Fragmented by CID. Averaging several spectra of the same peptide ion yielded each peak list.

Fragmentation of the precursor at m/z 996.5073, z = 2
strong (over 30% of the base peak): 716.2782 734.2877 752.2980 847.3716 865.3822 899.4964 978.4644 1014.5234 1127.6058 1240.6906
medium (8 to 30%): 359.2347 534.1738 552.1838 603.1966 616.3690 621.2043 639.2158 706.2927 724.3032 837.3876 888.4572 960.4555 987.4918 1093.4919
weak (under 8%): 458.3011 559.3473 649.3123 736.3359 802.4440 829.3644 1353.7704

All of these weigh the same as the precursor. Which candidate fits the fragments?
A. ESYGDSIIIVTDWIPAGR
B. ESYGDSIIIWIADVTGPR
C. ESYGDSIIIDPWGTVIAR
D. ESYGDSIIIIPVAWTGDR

Select C (ESYGDSIIIDPWGTVIAR). Series b and y, matched ions: 10 for A, 10 for B, 17 for C and 10 for D.

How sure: 0.99
Peak assignments: 359.2347: y3, 458.3011: y4, 534.1738: b5-H2O, 552.1838: b5, 559.3473: y5, 616.3690: y6, 621.2043: b6-H2O, 639.2158: b6, 724.3032: a7, 734.2877: b7-H2O, 752.2980: b7, 802.4440: y7, 837.3876: a8, 847.3716: b8-H2O, 865.3822: b8, 888.4572: y16++, 899.4964: y8, 960.4555: b9-H2O, 978.4644: b9, 987.4918: p-H2O++, 1014.5234: y9, 1093.4919: b10, 1127.6058: y10, 1240.6906: y11, 1353.7704: y12